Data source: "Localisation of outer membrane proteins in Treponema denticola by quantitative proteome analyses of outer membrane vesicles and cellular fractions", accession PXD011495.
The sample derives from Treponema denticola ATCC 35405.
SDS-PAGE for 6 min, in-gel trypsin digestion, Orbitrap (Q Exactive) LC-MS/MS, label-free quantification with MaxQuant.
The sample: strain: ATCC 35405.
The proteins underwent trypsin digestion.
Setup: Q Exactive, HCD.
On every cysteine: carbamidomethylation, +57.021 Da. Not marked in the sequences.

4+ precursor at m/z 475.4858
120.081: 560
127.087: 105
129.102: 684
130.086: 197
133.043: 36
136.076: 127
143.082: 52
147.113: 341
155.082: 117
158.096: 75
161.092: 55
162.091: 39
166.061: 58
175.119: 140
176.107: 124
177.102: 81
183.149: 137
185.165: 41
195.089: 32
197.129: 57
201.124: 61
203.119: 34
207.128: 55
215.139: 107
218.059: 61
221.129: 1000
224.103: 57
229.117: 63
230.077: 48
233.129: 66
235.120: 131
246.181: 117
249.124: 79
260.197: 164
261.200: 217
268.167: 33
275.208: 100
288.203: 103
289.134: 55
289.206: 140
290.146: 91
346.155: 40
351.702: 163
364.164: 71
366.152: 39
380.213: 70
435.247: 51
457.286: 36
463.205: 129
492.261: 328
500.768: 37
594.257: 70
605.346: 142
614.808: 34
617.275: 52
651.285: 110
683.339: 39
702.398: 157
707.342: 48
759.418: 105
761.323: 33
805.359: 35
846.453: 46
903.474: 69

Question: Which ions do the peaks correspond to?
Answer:
- 147.11: y1 +K
- 275.21: y2 +K
- 492.26: y4 +GC
- 605.35: y5 +I
- 702.40: y6 +P
- 351.70: y6++
- 759.42: y7 +G
- 380.21: y7++
- 846.45: y8 +S
- 903.47: y9 +G
- 500.77: y10++ +P
- 614.81: y14++
- 683.34: y15++ +H
- 249.12: b2 +TF
- 129.10: y1-H2O
- 130.09: y1-NH3
- 221.13: a2
- 127.09: int GP-CO
- 155.08: int GP
- 195.09: int HG
- 218.06: int GC
- 235.12: int PH
- 268.17: int GPI
- 289.13: int CK
- 346.16: int GCK
- 463.21: int PHGGGG
- 120.08: immonium F
- 133.04: immonium C(cam)

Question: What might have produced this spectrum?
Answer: TFSTPHGGGGPGSGPIGCKK
ID confidence: 99%
Competing matches: none in contention

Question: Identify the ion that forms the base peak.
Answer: The ion observed at m/z 221.129 is a2. It represents the first 2 residues (TF), charge 1+, minus CO.

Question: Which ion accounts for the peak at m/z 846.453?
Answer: The signal at m/z 846.453 corresponds to y8, namely the last 8 residues (SGPIGCKK), charge 1+.